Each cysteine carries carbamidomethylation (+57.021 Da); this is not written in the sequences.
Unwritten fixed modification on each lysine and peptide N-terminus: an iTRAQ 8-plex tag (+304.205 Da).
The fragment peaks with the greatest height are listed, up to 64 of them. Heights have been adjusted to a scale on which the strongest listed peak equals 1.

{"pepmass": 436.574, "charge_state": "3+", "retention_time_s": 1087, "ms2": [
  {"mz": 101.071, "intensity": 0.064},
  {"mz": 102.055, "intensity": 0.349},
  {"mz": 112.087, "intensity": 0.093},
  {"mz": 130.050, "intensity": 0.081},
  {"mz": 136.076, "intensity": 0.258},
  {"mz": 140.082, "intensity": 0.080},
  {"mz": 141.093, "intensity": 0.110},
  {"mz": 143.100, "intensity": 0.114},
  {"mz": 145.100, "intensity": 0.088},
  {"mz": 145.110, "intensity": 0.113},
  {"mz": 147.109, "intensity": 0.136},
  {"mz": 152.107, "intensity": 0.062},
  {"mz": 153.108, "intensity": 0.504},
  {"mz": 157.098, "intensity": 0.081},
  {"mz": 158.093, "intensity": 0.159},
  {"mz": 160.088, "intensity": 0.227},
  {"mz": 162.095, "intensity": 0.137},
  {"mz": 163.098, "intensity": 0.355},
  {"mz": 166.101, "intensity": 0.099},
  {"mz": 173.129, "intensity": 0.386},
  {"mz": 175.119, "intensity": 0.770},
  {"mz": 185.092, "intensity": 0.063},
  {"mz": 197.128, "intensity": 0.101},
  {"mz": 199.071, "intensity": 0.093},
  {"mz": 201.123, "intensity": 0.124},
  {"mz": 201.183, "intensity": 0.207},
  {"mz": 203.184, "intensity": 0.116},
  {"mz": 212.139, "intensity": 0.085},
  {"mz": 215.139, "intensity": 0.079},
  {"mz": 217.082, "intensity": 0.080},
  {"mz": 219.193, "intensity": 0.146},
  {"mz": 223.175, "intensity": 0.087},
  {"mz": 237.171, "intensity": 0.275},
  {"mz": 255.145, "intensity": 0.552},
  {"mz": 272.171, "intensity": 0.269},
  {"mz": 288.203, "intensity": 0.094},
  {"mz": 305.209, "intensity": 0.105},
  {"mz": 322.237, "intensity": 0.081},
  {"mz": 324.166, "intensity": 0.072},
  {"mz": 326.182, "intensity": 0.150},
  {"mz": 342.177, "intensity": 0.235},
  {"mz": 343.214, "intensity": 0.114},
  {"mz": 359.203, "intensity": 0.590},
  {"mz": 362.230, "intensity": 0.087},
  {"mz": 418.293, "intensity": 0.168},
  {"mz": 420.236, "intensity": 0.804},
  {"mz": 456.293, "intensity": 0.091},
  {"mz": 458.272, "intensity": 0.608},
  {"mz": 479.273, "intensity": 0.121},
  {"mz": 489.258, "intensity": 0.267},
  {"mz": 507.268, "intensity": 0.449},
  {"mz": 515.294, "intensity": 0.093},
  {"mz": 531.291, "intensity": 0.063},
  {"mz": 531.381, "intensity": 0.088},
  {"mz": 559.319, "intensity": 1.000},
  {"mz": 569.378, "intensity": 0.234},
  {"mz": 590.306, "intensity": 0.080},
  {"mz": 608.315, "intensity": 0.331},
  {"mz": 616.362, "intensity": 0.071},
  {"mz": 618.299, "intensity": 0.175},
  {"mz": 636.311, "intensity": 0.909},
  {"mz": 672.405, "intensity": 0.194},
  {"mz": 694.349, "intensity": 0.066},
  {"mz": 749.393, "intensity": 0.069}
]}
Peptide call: DSEITVSPR
Probability: 99%
Also possible: none found
Mods: only the fixed ones
Molecular formula: C48[13C]7H94N15[15N]O20
Calculated monoisotopic mass: 1306.7035 Da
Share of listed intensity explained: 64%
From protein: Photosystem I reaction center subunit III (psaF, B0JUV3)
Protein positions: 156-164
Taxon: Microcystis aeruginosa
Measured neutral mass: 1306.700 Da
Stretches of unproven order: none
Assignments:
mz,ion
175.12,y1
272.17,y2
359.20,y3
458.27,y4
559.32,y5
672.41,y6
420.24,b1
507.27,b2
636.31,b3
749.39,b4
158.09,y1-NH3
255.15,y2-NH3
342.18,y3-NH3
489.26,b2-H2O
618.30,b3-H2O
479.27,a2
608.32,a3
157.10,int(SP-CO)
173.13,int(TV-CO)
185.09,int(SP)
197.13,int(IT-H2O)
199.07,int(SE-H2O)
201.12,int(TV)
215.14,int(IT)
217.08,int(SE)
102.06,E immonium
112.09,R-NH3 immonium

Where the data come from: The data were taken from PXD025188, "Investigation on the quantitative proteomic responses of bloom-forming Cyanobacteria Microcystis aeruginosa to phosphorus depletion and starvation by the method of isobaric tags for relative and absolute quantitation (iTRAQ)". Sample source (organism): Microcystis aeruginosa. Sample details: strain: FACHB-905; material: cells; medium: BG-11 with varied phosphorus; time: 7 days; mixed conditions: phosphorus 5.4 mg/L (2 replicates), 0.054 mg/L (3 replicates), 0 mg/L (3 replicates); fraction: SCX fraction 5. The proteins were cleaved with trypsin. Instrument: Q Exactive HF; fragmentation: HCD.